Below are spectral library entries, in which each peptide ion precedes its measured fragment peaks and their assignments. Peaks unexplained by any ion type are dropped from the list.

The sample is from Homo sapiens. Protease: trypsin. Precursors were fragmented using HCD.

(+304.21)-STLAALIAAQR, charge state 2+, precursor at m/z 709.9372
* 861.540 999 [b6]
* 748.456 706 [b5]
* 175.119 660 [y1]
* 677.414 388 [b4]
* 974.626 322 [b7]
* 1027.619 312 [y10]
* 813.488 277 [y8]
Chance of being right: 0.99

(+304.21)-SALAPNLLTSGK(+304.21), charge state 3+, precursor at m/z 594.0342
* 647.405 999 [b4]
* 212.103 572 [internal-PN]
* 576.368 370 [b3]
* 859.503 322 [b6+i]
* 858.501 311 [b6]
* 696.422 296 [y4]
* 508.342 258 [y2]
* 463.285 159 [b2]
* 451.321 122 [y1]
* 325.187 113 [internal-PNL]
* 184.108 81 [internal-PN-CO]
* 305.215 68 [tag ion]
* 809.510 59 [y5]
* 392.248 54 [b1]
* 548.374 54 [a3]
* 972.590 46 [b7+i]
* 971.583 38 [b7]
* 791.500 33 [y5-H2O]
Chance of being right: 0.99

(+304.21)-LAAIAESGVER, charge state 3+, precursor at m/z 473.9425
* 560.373 999 [b3]
* 489.336 477 [b2]
* 747.361 351 [y7]
* 547.282 349 [y5]
* 676.325 242 [y6]
* 673.457 211 [b4]
* 175.119 187 [y1]
* 418.299 181 [b1]
* 460.251 162 [y4]
* 532.379 82 [a3]
* 658.314 81 [y6-H2O]
* 173.092 69 [internal-AE-CO]
* 287.135 61 [y2-NH3]
* 304.162 61 [y2]
* 201.087 61 [internal-AE]
* 529.272 51 [y5-H2O]
* 729.350 51 [y7-H2O]
* 744.495 50 [b5]
* 390.305 49 [a1]
* 157.133 43 [internal-AI-CO]
* 860.444 35 [y8]
* 403.229 34 [y3]
* 244.129 32 [internal-SGV]
* 305.215 31 [tag ion]
* 645.461 29 [a4]
* 461.342 28 [a2]
* 226.118 22 [internal-SGV-H2O]
* 158.092 21 [y1-NH3]
* 112.087 17 [immonium R-NH3]
* 185.128 17 [internal-AI]
* 530.260 16 [y5-NH3]
Chance of being right: 0.99